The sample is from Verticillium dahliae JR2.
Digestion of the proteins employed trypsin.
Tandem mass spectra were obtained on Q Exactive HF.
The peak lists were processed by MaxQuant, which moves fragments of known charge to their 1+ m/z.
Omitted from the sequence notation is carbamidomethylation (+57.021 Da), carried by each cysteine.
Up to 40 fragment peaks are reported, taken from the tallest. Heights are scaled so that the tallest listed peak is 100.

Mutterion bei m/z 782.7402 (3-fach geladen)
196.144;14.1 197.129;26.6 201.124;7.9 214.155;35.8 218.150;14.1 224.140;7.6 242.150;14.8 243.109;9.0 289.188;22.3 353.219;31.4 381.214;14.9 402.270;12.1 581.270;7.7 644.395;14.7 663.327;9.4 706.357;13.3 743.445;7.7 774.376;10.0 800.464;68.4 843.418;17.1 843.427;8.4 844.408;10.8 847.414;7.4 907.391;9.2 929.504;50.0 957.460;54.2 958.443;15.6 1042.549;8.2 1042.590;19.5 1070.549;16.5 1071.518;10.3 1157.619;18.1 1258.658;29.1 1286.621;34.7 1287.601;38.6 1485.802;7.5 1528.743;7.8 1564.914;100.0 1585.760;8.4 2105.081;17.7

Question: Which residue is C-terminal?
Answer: Lysine, symbol K.

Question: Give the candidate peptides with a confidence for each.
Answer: QLGVYYHNITDIEGVNQLAAK
Certainty: almost certain
Not ruled out: none

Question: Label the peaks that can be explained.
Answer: [(218.150, "y2 +AK"), (289.188, "y3 +A"), (402.270, "y4 +L"), (743.445, "y7 +VNQ"), (800.464, "y8 +G"), (929.504, "y9 +E"), (1042.590, "y10 +I"), (1157.619, "y11 +D"), (1258.658, "y12 +T"), (1485.802, "y14 +NI"), (2105.081, "y19"), (242.150, "b2 +QL"), (201.124, "y2-NH3"), (224.140, "b2-H2O"), (381.214, "b4-NH3"), (706.357, "b6-H2O"), (843.418, "b7-H2O"), (844.408, "b7-NH3"), (957.460, "b8-H2O"), (958.443, "b8-NH3"), (1070.549, "b9-H2O"), (1071.518, "b9-NH3"), (1286.621, "b11-H2O"), (1287.601, "b11-NH3"), (1528.743, "b13-H2O"), (1585.760, "b14-H2O"), (214.155, "a2"), (243.109, "NQ internal")]

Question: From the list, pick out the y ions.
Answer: y2, y3, y4, y7, y8, y9, y10, y11, y12, y14 and y19.

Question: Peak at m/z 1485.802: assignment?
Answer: m/z: 1485.802 | Ion: y14 | Description: the last 14 residues (NITDIEGVNQLAAK), charge 1+